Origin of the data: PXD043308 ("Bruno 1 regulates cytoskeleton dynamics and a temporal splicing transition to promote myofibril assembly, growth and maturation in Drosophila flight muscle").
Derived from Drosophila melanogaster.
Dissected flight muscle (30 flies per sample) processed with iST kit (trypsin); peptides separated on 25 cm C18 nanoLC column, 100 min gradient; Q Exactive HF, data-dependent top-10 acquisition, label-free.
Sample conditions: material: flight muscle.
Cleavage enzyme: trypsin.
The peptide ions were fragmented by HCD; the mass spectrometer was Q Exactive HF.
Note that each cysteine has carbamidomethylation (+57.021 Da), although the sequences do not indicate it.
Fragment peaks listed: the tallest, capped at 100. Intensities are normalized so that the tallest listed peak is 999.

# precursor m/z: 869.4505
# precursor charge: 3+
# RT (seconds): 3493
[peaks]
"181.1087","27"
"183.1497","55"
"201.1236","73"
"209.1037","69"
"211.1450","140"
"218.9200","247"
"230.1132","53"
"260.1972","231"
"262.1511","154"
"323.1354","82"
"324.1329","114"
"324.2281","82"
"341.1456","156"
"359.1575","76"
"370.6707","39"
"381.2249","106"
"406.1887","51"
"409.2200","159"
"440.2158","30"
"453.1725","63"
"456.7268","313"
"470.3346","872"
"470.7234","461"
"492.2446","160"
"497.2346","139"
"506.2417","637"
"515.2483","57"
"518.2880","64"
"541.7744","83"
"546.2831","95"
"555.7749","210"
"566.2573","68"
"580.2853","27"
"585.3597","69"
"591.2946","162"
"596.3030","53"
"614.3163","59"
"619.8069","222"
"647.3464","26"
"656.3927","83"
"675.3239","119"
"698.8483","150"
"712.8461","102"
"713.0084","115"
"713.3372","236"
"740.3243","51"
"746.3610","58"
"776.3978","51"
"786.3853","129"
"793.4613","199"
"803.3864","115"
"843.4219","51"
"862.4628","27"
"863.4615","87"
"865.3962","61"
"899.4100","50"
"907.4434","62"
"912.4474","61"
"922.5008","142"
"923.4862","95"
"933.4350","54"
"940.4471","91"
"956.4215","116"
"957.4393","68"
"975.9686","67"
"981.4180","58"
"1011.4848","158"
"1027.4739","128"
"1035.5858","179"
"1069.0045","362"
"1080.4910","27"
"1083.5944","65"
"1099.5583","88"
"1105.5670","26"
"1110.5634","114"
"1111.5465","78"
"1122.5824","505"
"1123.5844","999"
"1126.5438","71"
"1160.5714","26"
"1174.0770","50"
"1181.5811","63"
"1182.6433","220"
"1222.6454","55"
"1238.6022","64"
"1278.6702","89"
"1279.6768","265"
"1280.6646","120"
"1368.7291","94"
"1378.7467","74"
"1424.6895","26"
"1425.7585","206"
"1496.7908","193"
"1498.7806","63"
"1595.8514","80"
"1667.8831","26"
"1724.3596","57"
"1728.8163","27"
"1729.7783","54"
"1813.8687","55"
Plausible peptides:
1. TVAHHEAGHAVAGWFLEHADPLLK (0.99)
Formula: C120H176N34O32
Monoisotopic mass: 2605.3190 Da
Explained intensity: 56%
Protein match: AFG3 like matrix AAA peptidase subunit 2, isoform A (Afg3l2, Q8T4G5)
Residues: 588-611
Neutral mass: 2605.330 Da
Residues the ladder does not order: T1-V2, A3-H4, P21-L22, L23-K24
Marked peaks:
y4 470.3346
b10^2+ 506.2417
b9^2+ 470.7234
b20^2+ 1069.0045
y2 260.1972
b13^2+ 619.8069
y10 1182.6433
b11^2+ 555.7749
y12 1425.7585
y7 793.4613
y13 1496.7908
y9 1035.5858
b12^2+ 591.2946
b4 409.2200
b10 1011.4848
y8 922.5008
internal PL 211.1450
b10-H2O^2+ 497.2346
b15^2+ 786.3853
b6 675.3239
b8 803.3864
internal HAD 324.1329
b11 1110.5634
a4 381.2249
b14^2+ 712.8461
b5 546.2831
y11 1368.7291
b9 940.4471
y20^2+ 1099.5583
y6 656.3927
internal PLL 324.2281
y14 1595.8514
b2 201.1236
internal AH 209.1037
y5 585.3597
b18^2+ 975.9686
b13 1238.6022
y9^2+ 518.2880
internal EHAD 453.1725
b12 1181.5811
b17^2+ 907.4434
a9 912.4474
b7 746.3610
b17 1813.8687
internal PL-CO 183.1497
b22^2+ 1174.0770
internal AH-CO 181.1087
b14 1424.6895
Likely interfering peptide: ETQVGVPYGILTTDSR/2 at m/z 868.45, with y2 262.1511, b3 359.1575, b5 515.2483, b6 614.3163, y8 862.4628, y10 1122.5824, y12 1278.6702